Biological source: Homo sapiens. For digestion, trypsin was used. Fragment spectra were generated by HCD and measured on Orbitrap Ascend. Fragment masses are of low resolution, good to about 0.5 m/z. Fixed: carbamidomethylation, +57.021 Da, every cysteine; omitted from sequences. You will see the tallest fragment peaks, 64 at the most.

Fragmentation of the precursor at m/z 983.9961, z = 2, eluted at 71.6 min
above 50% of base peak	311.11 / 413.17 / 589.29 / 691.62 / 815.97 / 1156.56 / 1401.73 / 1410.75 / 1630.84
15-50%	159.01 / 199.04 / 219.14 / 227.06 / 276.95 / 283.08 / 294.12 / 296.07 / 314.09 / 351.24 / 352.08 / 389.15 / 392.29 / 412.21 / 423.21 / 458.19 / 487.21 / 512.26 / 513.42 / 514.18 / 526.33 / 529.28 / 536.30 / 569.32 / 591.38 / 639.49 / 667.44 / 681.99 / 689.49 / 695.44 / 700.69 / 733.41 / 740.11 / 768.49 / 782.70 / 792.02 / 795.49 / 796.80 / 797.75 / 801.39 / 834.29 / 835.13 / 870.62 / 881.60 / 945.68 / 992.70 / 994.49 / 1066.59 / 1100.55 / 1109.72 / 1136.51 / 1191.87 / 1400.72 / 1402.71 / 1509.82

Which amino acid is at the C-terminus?
Lysine, written K.

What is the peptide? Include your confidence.
FYFVGDEDLLEIIGNSK[+8.0142]
P(correct): 0.99

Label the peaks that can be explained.
283.08 = a2, 294.12 = b2-NH3, 311.11 = b2, 413.17 = y4, 458.19 = b3, 526.33 = y5, 529.28 = a4, 639.49 = y6, 768.49 = y7, 881.60 = y8, 994.49 = y9, 1109.72 = y10, 1410.75 = y13, 1509.82 = y14

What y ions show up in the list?
y4, y5, y6, y7, y8, y9, y10, y13 and y14.

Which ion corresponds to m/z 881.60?
The ion at m/z 881.60 is y8, corresponding to the last 8 residues (LEIIGNSK), charge 1+.

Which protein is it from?
Cytoplasmic dynein 1 heavy chain 1 (DYNC1H1, Q14204), residues 1629 to 1645.